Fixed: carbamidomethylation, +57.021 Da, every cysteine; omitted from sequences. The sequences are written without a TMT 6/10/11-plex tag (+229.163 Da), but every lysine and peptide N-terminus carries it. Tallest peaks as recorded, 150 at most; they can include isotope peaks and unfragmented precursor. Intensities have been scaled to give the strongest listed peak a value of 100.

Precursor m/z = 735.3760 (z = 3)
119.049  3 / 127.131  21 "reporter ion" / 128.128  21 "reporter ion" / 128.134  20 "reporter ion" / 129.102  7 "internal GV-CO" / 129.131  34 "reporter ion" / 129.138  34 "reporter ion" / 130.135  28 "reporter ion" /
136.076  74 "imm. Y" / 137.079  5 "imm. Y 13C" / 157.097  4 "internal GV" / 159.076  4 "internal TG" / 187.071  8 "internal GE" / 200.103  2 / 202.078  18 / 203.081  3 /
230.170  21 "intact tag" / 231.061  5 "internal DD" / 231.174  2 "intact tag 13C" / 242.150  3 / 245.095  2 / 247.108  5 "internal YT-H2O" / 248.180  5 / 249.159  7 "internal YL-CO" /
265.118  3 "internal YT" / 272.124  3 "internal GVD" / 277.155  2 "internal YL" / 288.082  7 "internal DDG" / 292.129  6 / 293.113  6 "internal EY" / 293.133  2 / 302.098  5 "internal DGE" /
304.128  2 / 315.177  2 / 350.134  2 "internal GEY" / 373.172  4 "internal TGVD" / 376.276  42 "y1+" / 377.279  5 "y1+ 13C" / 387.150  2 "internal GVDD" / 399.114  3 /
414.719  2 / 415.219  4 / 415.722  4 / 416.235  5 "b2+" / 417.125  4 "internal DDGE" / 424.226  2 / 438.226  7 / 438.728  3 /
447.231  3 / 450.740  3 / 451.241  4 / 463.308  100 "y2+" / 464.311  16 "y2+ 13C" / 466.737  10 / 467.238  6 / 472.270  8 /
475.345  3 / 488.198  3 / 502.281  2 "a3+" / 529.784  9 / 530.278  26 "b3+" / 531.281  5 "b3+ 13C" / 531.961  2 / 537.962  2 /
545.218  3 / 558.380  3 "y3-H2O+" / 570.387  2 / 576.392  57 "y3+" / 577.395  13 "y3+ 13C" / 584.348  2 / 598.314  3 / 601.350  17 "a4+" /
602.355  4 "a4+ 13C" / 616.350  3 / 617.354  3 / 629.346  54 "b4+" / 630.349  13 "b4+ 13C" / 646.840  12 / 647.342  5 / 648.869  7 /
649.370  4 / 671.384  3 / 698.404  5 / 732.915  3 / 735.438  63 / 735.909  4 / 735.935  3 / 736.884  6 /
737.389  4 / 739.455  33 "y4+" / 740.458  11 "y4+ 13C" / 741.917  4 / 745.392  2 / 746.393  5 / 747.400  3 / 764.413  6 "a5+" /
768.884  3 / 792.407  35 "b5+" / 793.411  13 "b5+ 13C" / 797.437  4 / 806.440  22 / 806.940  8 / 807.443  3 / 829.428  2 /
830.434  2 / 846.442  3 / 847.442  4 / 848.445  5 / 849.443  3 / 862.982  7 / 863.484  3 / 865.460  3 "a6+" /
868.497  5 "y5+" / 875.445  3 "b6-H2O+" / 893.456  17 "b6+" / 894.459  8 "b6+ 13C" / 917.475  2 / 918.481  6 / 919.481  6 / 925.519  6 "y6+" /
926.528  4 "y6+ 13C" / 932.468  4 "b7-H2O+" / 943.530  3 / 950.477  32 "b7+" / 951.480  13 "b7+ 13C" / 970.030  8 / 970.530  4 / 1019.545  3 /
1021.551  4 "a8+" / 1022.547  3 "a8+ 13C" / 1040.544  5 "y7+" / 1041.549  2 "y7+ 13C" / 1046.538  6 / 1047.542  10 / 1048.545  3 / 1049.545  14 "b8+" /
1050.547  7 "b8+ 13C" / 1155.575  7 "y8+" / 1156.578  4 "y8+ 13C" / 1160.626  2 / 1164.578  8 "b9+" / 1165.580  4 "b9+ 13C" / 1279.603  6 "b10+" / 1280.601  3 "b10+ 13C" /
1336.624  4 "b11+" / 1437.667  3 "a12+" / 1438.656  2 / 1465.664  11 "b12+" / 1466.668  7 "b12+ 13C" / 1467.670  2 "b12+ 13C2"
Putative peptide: GENVYTGVDDGEYLSK (confidence 99%)
Elemental formula: C91[13C]8H152N20[15N]2O34; Mass error: +0.5 ppm; Share of listed intensity explained: 71%; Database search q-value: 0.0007; Neutral mass: 2203.106 Da; Residues whose order the peaks leave open: G1-E2

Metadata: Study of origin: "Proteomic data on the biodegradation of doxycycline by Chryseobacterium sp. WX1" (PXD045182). Sample species: Chryseobacterium sp. P567. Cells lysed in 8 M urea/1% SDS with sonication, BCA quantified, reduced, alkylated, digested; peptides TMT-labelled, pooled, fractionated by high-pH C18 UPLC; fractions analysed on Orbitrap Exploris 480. Cleaved with trypsin. How were the spectra acquired? On Orbitrap Exploris 480, using HCD.